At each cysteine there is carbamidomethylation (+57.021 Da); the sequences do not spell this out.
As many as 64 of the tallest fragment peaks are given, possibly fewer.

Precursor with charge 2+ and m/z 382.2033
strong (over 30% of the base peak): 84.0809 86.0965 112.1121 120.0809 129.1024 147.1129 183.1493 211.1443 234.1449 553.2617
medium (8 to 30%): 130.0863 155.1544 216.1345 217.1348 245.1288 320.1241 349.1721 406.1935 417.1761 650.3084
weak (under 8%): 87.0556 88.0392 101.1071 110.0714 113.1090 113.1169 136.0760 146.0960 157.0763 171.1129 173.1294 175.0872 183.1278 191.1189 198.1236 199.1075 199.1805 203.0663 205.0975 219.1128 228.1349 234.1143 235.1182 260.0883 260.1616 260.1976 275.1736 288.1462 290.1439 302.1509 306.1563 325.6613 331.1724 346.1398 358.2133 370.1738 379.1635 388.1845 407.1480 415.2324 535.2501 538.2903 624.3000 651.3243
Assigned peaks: y1+ 147.1129, y2+ 234.1449, y3+ 349.1721, y4+ 406.1935, y5+ 553.2617, y6+ 624.3000, b2+ 211.1443, b3+ 358.2133, b4+ 415.2324, y1-H2O+ 129.1024, y1-NH3+ 130.0863, y2-H2O+ 216.1345, y4-H2O+ 388.1845, y5-H2O+ 535.2501, a1+ 112.1121, a2+ 183.1493, int(AF-CO) 191.1189, int(DS) 203.0663, int(FG) 205.0975, int(AF) 219.1128, int(GDS) 260.0883, int(FGD) 320.1241, Imm-K-NH3 84.0809, Imm-L/I 86.0965, Imm-D 88.0392, Imm-K 101.1071, Imm-F 120.0809, a1+ isotope 113.1169
Likeliest peptide: (+26.02)-IAFGDSK
Posterior probability: 85%
Modified residues: an acetaldehyde adduct on the N-terminus
Bonds covered: 6 of 6
Measured neutral mass: 762.392 Da

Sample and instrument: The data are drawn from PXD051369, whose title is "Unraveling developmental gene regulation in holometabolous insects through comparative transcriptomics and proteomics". Origin (species): Bombyx mori. Sample conditions: material: whole animal; time: egg, freshly laid (white); stage: egg. Digestion of the proteins employed trypsin. Fragment spectra were generated by HCD and measured on Orbitrap Exploris 480.